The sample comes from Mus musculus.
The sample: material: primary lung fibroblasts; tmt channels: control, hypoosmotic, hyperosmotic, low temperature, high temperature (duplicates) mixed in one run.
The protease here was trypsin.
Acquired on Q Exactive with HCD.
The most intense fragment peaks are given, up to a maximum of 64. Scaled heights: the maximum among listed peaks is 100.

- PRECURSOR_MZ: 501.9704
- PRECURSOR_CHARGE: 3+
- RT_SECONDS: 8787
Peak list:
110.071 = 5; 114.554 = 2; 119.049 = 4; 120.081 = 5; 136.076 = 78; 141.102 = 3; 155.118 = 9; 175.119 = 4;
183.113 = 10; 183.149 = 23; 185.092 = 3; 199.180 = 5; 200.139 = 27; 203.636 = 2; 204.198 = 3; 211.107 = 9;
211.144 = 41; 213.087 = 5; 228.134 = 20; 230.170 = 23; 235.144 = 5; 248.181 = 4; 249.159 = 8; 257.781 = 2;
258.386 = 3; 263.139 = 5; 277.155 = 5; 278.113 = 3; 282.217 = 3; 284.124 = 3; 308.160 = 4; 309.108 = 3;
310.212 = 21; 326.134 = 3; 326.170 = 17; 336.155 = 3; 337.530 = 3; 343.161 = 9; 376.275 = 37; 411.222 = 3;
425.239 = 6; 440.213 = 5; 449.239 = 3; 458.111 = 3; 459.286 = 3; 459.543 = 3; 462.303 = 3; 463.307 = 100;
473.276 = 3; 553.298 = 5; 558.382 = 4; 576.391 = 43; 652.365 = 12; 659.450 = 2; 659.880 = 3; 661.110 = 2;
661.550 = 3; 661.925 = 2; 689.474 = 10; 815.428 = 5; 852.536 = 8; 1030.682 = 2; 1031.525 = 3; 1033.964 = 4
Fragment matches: 376.28 = y(1); 463.31 = y(2); 576.39 = y(3); 689.47 = y(4); 852.54 = y(5); 228.13 = b(2); 343.16 = b(3); 440.21 = b(4); 553.30 = b(5); 652.37 = b(6); 815.43 = b(7); 558.38 = y(3)-18; 211.11 = b(2)-17; 326.13 = b(3)-17; 200.14 = a(2); 183.15 = int. PL-28; 185.09 = int. DP-28; 211.14 = int. PL; 213.09 = int. DP; 235.14 = int. VY-28; 249.16 = int. YL-28; 263.14 = int. VY; 277.16 = int. YL; 310.21 = int. PLV; 326.17 = int. LDP; 425.24 = int. DPLV; 473.28 = int. PLVY; 136.08 = imm Y; 230.17 = intact tag
Best match: NLDPLVYLLSK[+229.1629] (confidence 99%)
Mods: a TMT 6/10/11-plex tag on K11
Elemental formula: C68[13C]4H119N14[15N]O19
Calculated monoisotopic mass: 1502.8911 Da
Explained intensity: 82%
Cleavages seen: 9 of 10
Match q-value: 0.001
Protein: Gamma-tubulin complex component 2 (Tubgcp2, Q921G8)
Order not shown by the fragments: N1-L2